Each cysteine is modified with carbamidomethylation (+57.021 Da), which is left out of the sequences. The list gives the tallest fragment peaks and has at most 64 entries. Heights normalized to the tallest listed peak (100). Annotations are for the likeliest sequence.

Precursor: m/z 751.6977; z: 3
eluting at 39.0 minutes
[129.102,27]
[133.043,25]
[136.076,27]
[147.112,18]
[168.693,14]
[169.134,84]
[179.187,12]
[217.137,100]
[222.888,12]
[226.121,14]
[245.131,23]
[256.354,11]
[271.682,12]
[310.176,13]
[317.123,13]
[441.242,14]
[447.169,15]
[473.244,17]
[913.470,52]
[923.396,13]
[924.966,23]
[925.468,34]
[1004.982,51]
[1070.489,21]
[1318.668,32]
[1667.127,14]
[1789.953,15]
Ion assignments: 147.112 [y1 +K] | 310.176 [y2 +Y] | 473.244 [y3 +Y] | 913.470 [y7] | 1318.668 [y10 +YNK] | 924.966 [y15²⁺] | 1004.982 [y16²⁺ +C] | 1070.489 [y17²⁺ +M] | 245.131 [b2 +LM] | 129.102 [y1-H2O] | 217.137 [a2] | 447.169 [int(CTNA)] | 133.043 [C(cam) immonium] | 136.076 [Y immonium] | 925.468 [y15²⁺ M+1]
Shortlist:
1. LMCTNAMIYNKPETIYYK	90%
Modified residues: only the fixed ones; Molecular formula: C101H157N23O29S3; Calculated monoisotopic mass: 2252.0680 Da; Precursor mass error: +1.5 ppm; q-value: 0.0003; Taxon: Homo sapiens; Measured neutral mass: 2252.071 Da; Order not shown by the fragments: T4-I8, Y9-K11, P12-I15

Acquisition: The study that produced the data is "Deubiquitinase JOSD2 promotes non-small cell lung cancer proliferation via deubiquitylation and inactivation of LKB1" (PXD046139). Taxon: Homo sapiens. Experimental condition: material: cell lysate affinity pull-down. Enzyme used for proteolysis: trypsin. Instrument: Q Exactive Plus, HCD.